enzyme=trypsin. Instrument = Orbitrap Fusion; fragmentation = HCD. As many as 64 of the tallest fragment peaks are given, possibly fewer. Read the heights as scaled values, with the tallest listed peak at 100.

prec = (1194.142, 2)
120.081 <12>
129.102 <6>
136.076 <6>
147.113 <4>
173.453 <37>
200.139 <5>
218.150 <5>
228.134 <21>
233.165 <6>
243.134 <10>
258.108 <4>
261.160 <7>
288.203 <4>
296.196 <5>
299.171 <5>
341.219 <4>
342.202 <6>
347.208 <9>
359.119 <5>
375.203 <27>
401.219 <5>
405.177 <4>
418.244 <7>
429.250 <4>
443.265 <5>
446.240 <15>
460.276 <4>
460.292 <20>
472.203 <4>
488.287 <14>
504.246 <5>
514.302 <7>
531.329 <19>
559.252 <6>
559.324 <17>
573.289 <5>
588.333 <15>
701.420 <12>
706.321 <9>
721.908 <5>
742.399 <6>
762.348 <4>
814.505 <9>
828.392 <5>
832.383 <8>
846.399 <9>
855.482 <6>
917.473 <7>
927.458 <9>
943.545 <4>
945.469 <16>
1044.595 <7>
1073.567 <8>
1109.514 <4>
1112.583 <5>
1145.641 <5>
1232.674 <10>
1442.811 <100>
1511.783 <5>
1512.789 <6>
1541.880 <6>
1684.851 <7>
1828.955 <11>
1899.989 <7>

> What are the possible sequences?
GGIFLAGDDVPLSTTELIQELAK (confident, 99%)

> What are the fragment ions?
y1 +K	147.113
y2 +A	218.150
y4 +EL	460.276
y5 +Q	588.333
y6 +I	701.420
y7 +L	814.505
y8 +E	943.545
y9 +T	1044.595
y10 +T	1145.641
y11 +S	1232.674
y13 +PL	1442.811
y13++	721.908
y14 +V	1541.880
y17 +GDD	1828.955
y18 +A	1899.989
b3 +GGI	228.134
b4 +F	375.203
b5 +L	488.287
b6 +A	559.324
b9 +GDD	846.399
b10 +V	945.469
y1-H2O	129.102
b9-H2O	828.392
b10-H2O	927.458
a3	200.139
a4	347.208
a5	460.292
a6	531.329
a10	917.473
int. IF-CO	233.165
int. EL	243.134
int. QE	258.108
int. IF	261.160
int. AGDD	359.119
F immonium	120.081

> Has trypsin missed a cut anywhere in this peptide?
The peptide contains none.